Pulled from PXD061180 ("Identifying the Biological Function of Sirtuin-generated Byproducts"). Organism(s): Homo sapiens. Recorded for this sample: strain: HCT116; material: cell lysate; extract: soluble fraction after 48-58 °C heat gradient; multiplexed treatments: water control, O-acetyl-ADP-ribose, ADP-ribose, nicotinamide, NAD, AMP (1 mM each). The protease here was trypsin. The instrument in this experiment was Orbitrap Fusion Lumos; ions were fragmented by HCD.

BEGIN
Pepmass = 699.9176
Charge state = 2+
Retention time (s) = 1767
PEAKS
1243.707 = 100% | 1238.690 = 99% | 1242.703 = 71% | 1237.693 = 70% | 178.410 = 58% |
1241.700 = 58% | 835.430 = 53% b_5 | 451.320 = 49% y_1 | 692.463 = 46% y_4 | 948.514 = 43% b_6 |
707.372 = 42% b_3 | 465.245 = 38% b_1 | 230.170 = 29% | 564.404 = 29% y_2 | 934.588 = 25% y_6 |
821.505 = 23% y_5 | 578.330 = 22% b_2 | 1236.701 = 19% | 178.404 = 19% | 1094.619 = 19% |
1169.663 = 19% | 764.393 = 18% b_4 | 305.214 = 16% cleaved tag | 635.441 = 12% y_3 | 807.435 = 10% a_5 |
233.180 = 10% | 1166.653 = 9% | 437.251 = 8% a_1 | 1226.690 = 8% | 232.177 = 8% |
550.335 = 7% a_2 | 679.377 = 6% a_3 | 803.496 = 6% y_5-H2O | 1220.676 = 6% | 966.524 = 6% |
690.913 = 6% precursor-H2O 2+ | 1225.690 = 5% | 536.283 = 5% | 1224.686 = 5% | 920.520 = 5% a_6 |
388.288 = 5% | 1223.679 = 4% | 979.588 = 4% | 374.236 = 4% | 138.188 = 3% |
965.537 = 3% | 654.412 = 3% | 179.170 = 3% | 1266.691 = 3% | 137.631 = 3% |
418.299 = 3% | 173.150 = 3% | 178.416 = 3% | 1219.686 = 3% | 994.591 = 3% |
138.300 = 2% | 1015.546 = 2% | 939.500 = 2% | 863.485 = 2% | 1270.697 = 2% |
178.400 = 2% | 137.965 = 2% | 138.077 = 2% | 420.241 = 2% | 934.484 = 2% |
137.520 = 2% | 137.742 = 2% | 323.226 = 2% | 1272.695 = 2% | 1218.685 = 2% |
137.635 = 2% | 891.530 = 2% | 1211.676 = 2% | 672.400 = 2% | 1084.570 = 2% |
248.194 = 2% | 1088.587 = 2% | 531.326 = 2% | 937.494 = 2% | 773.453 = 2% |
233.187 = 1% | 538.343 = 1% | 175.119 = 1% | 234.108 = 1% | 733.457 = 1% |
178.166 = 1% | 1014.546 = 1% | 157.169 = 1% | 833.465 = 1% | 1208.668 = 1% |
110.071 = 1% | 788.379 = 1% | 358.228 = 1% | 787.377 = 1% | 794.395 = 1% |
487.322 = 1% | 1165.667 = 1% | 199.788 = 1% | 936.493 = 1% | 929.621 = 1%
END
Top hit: (tmtpro)-C(cam)LEGALK(tmtpro)
P(correct): 0.99
Theoretical neutral mass: 1397.8198 Da; Error: +0.6 ppm; Explained intensity: 38%; Cleavages seen: 6 of 6; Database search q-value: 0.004; Neutral mass: 1397.821 Da; Specificity: one end was not made by the enzyme